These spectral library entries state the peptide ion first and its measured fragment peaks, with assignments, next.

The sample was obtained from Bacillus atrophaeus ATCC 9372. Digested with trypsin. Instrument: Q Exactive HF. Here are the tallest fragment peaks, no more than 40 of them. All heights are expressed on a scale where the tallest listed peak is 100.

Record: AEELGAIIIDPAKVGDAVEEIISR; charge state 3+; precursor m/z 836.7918
#1 173.092, 44.3% (a2)
#2 201.087, 67.4% (b2)
#3 227.176, 12.1% (int II)
#4 242.149, 16.4% (int LGA)
#5 297.191, 18.9% (int PAK)
#6 330.129, 55.6% (b3)
#7 355.237, 14.4%
#8 368.174, 19.5%
#9 523.261, 27.4%
#10 571.271, 29.1% (b6)
#11 617.356, 14.8% (y5)
#12 658.361, 17.8% (y12++)
#13 684.358, 22.2% (b7)
#14 715.384, 18.0%
#15 735.341, 100.0%
#16 737.470, 12.9%
#17 742.409, 84.9% (y14++)
#18 746.403, 32.4% (y6)
#19 799.920, 19.1% (y15++)
#20 814.454, 13.5%
#21 845.474, 17.2% (y7)
#22 849.382, 52.2%
#23 856.462, 29.2% (y16++)
#24 913.006, 64.0% (y17++)
#25 916.511, 29.0% (y8)
#26 969.549, 50.0% (y18++)
#27 980.421, 53.9%
#28 1005.067, 21.0% (y19++)
#29 1031.536, 15.0% (y9)
#30 1033.576, 87.0% (y20++)
#31 1088.558, 64.3% (y10)
#32 1090.126, 29.7% (y21++)
#33 1090.602, 23.0%
#34 1154.647, 15.6% (y22++)
#35 1155.132, 15.2%
#36 1187.622, 37.7% (y11)
#37 1194.517, 15.3%
#38 1413.703, 13.0%
#39 1483.812, 34.4% (y14)
#40 1598.848, 14.4% (y15)
Confidence: high

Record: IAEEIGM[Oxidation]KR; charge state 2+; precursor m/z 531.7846
#1 84.081, 44.8% (immonium K-NH3)
#2 86.097, 100.0% (immonium L/I)
#3 108.661, 15.5%
#4 129.102, 31.0%
#5 137.600, 15.1%
#6 147.777, 17.5%
#7 157.133, 45.7% (a2)
#8 175.118, 25.3% (y1)
#9 185.128, 43.1% (b2)
#10 201.087, 17.0% (int AE)
#11 275.580, 14.8%
#12 292.182, 16.9%
#13 361.337, 15.0%
#14 410.124, 19.8%
#15 445.659, 49.2%
#16 467.671, 31.7%
#17 468.168, 35.7%
#18 475.241, 51.8% (y8++)
#19 499.786, 19.7% (precursor-CH4SO++)
#20 507.267, 26.9% (y4)
#21 509.704, 49.2%
#22 522.717, 18.0%
#23 542.607, 19.2%
#24 620.358, 20.3% (y5)
#25 749.401, 33.2% (y6)
#26 814.436, 23.0% (y7-CH4SO)
Confidence: high